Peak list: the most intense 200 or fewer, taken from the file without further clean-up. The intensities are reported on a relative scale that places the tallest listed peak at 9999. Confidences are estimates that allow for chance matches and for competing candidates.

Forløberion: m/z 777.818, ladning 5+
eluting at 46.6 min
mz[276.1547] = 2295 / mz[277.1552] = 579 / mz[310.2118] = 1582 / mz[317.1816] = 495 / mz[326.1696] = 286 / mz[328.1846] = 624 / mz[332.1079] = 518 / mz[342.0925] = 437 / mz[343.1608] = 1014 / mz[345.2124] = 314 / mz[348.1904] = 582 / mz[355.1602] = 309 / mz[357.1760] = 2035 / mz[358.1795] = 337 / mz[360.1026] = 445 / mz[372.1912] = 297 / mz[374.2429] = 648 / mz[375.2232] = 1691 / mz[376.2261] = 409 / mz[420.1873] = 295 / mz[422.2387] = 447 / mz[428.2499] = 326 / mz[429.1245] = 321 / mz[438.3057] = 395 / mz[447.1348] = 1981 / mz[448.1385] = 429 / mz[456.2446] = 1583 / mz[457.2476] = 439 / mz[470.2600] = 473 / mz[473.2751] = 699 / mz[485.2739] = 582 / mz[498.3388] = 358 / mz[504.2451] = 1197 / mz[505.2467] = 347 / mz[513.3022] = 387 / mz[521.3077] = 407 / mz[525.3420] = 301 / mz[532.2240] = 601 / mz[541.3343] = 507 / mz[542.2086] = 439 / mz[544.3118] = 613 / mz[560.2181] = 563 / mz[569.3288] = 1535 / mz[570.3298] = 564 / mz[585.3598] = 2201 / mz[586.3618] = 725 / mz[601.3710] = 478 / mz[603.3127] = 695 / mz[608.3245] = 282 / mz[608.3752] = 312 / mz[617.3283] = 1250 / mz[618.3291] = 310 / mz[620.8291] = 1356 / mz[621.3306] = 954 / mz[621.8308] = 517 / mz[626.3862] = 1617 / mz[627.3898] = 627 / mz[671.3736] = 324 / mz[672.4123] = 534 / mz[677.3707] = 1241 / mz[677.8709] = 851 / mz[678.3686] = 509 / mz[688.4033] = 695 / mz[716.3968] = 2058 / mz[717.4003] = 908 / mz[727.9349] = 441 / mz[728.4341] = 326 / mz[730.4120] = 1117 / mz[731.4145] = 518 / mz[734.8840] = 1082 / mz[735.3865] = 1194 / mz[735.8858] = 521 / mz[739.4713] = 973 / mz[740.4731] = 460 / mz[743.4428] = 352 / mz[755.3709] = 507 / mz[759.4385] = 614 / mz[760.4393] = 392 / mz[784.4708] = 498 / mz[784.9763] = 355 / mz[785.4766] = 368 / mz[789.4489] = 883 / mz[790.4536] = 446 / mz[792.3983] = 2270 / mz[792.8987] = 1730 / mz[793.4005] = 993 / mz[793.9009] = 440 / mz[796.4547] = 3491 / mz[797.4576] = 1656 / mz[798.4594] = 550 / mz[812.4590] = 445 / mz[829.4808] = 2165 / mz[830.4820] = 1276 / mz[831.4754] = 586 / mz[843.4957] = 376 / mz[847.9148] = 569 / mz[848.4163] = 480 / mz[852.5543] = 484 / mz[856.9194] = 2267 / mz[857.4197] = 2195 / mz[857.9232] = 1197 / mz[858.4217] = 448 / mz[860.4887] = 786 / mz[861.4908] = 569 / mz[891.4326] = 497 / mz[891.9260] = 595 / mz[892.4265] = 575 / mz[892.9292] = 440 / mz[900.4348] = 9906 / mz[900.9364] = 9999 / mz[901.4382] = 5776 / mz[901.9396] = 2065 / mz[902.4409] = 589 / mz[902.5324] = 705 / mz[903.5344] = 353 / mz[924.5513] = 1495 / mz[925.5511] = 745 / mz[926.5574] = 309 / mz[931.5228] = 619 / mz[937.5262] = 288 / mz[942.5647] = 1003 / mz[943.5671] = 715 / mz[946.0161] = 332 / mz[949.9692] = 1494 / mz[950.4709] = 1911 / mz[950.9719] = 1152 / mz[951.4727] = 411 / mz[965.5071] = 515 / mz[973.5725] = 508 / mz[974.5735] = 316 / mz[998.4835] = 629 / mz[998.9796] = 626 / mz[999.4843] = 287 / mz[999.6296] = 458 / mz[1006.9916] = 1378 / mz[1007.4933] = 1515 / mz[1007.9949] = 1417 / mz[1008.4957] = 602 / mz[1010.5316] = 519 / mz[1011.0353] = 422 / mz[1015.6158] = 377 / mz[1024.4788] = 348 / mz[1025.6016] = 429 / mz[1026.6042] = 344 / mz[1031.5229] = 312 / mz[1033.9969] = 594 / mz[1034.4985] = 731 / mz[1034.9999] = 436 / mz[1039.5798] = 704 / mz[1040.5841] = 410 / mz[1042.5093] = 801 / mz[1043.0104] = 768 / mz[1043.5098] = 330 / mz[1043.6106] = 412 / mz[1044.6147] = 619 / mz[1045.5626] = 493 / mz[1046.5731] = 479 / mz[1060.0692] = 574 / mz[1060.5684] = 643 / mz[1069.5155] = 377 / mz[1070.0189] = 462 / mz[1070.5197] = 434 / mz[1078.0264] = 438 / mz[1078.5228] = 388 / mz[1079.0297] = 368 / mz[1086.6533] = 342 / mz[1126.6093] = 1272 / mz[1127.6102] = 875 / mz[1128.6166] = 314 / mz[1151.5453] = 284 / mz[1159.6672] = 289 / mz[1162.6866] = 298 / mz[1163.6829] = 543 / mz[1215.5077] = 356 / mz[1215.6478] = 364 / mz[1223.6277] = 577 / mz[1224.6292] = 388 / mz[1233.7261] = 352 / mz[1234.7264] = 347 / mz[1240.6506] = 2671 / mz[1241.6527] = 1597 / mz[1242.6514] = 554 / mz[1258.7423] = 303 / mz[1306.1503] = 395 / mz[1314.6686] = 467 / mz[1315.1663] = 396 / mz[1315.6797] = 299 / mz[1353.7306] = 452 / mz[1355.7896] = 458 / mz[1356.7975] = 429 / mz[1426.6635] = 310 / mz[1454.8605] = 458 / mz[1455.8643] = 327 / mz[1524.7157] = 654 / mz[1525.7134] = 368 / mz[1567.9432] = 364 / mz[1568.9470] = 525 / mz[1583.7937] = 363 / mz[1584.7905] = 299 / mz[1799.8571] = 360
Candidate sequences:
* IVDQLFLLTSKPVLYAANVSEDDINSDKPNPLVEK - confident
Modified residues: none
Molecular formula: C175H282N42O57
Monoisotopic mass: 3884.0459 Da
Share of listed intensity explained: 78%
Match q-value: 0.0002
Source protein: Ribosome-binding ATPase YchF (ychF, A3DDT2)
Species: Acetivibrio thermocellus
Observed mass: 3884.054 Da
Residues whose order the peaks leave open: I1-V2, S10-K11, P29-N30, P31-L32, E34-K35
Fragment matches: 276.1547 y2, 375.2232 y3, 585.3598 y5, 796.4547 y7, 924.5513 y8, 1039.5798 y9, 1126.6093 y10, 1240.6506 y11, 620.8291 y11^2+, 1353.7306 y12, 677.3707 y12^2+, 734.8840 y13^2+, 1583.7937 y14, 792.3983 y14^2+, 856.9194 y15^2+, 1799.8571 y16, 900.4348 y16^2+, 949.9692 y17^2+, 1006.9916 y18^2+, 1042.5093 y19^2+, 1078.0264 y20^2+, 735.3865 y33^5+, 328.1846 b3, 456.2446 b4, 569.3288 b5, 716.3968 b6, 829.4808 b7, 942.5647 b8, 1043.6106 b9, 1258.7423 b11, 1355.7896 b12, 1454.8605 b13, 727.9349 b13^2+, 1567.9432 b14, 784.4708 b14^2+, 1223.6277 y11-NH3, 847.9148 y15-H2O^2+, 891.4326 y16-H2O^2+, 891.9260 y16-NH3^2+, 998.4835 y18-NH3^2+, 1033.9969 y19-NH3^2+, 1069.5155 y20-NH3^2+, 812.4590 b7-NH3, 1025.6016 b9-H2O, 428.2499 a4, 541.3343 a5, 688.4033 a6, 1015.6158 a9, 277.1552 int LY, 310.2118 int PVL, 317.1816 int TSK, 332.1079 int SED, 342.0925 int EDD-H2O, 343.1608 int VDQ, 348.1904 int LYA, 357.1760 int DQL, 360.1026 int EDD, 374.2429 int LFL, 420.1873 int YAAN, 422.2387 int PNPL, 438.3057 int KPVL, 447.1348 int SEDD, 473.2751 int PVLY, 504.2451 int DQLF, 521.3077 int PNPLV, 544.3118 int PVLYA, 358.1795 int DQL iso1, 376.2261 y3 iso1, 448.1385 int SEDD iso1, 457.2476 b4 iso1, 505.2467 int DQLF iso1, 570.3298 b5 iso1, 586.3618 y5 iso1, 621.3306 y11^2+ iso1, 621.8308 y11^2+ iso2, 677.8709 y12^2+ iso1, 678.3686 y12^2+ iso2, 717.4003 b6 iso1, 728.4341 b13^2+ iso1, 784.9763 b14^2+ iso1, 785.4766 b14^2+ iso2, 792.8987 y14^2+ iso1, 793.4005 y14^2+ iso2, 793.9009 y14^2+ iso3, 797.4576 y7 iso1, 798.4594 y7 iso2, 830.4820 b7 iso1, 848.4163 y15-H2O^2+ iso1, 857.4197 y15^2+ iso1, 857.9232 y15^2+ iso2, 858.4217 y15^2+ iso3, 892.4265 y16-NH3^2+ iso1, 892.9292 y16-NH3^2+ iso2, 900.9364 y16^2+ iso1, 901.4382 y16^2+ iso2, 901.9396 y16^2+ iso3, 925.5511 y8 iso1, 926.5574 y8 iso2, 943.5671 b8 iso1, 950.4709 y17^2+ iso1, 950.9719 y17^2+ iso2, 951.4727 y17^2+ iso3, 998.9796 y18-NH3^2+ iso1, 999.4843 y18-NH3^2+ iso2, 1007.4933 y18^2+ iso1, 1007.9949 y18^2+ iso2, 1008.4957 y18^2+ iso3, 1026.6042 b9-H2O iso1, 1034.4985 y19-NH3^2+ iso1, 1034.9999 y19-NH3^2+ iso2, 1040.5841 y9 iso1, 1043.0104 y19^2+ iso1, 1043.5098 y19^2+ iso2, 1070.0189 y20-NH3^2+ iso1, 1070.5197 y20-NH3^2+ iso2, 1078.5228 y20^2+ iso1, 1079.0297 y20^2+ iso2, 1127.6102 y10 iso1, 1128.6166 y10 iso2, 1224.6292 y11-NH3 iso1, 1241.6527 y11 iso1, 1242.6514 y11 iso2, 1356.7975 b12 iso1, 1455.8643 b13 iso1, 1568.9470 b14 iso1, 1584.7905 y14 iso1

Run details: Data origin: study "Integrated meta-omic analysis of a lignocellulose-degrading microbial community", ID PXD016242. Cells separated from substrate by centrifugation, bead-beating lysis, SDS-PAGE with each lane cut into 16 slices, in-gel trypsin digestion, C18 desalting; nanoLC-MS/MS on Q Exactive, 90 min gradient, data-dependent top-10, label-free quantification. Experimental condition: organism: SEM1b microbial consortium (Ruminiclostridium thermocellum, Coprothermobacter proteolyticus, Methanothermobacter thermautotrophicus and others); material: cells from culture; medium: spruce cellulose medium; time: 13 h. Protein digestion was performed with trypsin. Fragment spectra were generated by HCD and measured on Q Exactive.